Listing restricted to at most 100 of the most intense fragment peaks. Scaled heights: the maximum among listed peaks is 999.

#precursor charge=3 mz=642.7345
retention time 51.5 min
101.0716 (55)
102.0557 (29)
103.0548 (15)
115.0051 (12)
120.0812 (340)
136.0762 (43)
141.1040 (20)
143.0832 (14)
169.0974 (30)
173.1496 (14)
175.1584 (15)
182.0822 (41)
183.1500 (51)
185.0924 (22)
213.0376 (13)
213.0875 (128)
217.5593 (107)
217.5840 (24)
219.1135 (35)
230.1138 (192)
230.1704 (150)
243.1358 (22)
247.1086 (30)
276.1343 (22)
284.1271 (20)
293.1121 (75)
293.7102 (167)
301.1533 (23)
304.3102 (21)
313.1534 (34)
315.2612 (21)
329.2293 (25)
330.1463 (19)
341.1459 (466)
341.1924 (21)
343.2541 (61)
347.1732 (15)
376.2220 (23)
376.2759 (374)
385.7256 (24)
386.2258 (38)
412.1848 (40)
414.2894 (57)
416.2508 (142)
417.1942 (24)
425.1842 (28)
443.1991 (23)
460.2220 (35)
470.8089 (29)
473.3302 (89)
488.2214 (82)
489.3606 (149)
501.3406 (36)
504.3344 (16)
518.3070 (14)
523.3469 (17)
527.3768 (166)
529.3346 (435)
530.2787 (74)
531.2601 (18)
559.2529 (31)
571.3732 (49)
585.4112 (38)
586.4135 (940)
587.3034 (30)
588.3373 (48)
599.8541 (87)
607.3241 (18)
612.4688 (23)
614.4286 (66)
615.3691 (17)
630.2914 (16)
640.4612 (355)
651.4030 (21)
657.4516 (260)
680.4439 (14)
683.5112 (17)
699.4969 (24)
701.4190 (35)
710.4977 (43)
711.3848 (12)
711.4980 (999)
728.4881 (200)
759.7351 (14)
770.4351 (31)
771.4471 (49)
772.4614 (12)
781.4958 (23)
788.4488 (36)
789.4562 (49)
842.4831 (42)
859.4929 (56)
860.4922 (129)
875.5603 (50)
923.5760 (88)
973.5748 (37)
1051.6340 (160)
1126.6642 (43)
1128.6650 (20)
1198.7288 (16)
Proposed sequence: (+229.16)-IALLAPDQFAAPLK(+229.16)
Reliability: 0.99
Mods: a TMT 6/10/11-plex tag on the N-terminus and a TMT 6/10/11-plex tag on K14 | Chemical formula: C86[13C]8H154N18[15N]2O22 | Matched intensity: 65% | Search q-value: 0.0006 | Cleavage: one end was not made by the enzyme
Identified fragments: {"376.2759": "y1+", "489.3606": "y2+", "586.4135": "y3+", "293.7102": "y3++", "657.4516": "y4+", "329.2293": "y4++", "728.4881": "y5+", "875.5603": "y6+", "343.2541": "b1+", "414.2894": "b2+", "527.3768": "b3+", "640.4612": "b4+", "711.4980": "b5+", "923.5760": "b7+", "1051.6340": "b8+", "315.2612": "a1+", "612.4688": "a4+", "141.1040": "internal-AP-CO", "143.0832": "internal-AA", "169.0974": "internal-AP", "185.0924": "internal-PD-CO", "213.0875": "internal-PD", "219.1135": "internal-FA", "276.1343": "internal-QF", "284.1271": "internal-APD", "341.1459": "internal-PDQ", "347.1732": "internal-QFA", "412.1848": "internal-APDQ", "559.2529": "internal-PDQFA", "630.2914": "internal-PDQFAA", "101.0716": "immonium Q", "120.0812": "immonium F", "230.1704": "whole tag"}

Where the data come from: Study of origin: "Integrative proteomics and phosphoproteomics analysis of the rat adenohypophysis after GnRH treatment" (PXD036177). The sample comes from Rattus norvegicus. Experimental condition: material: adenohypophysis; multiplexed conditions: negative control and GnRH (gonadorelin) treated. Proteins were subjected to digestion with trypsin. Fragmentation: HCD; instrument: Q Exactive HF.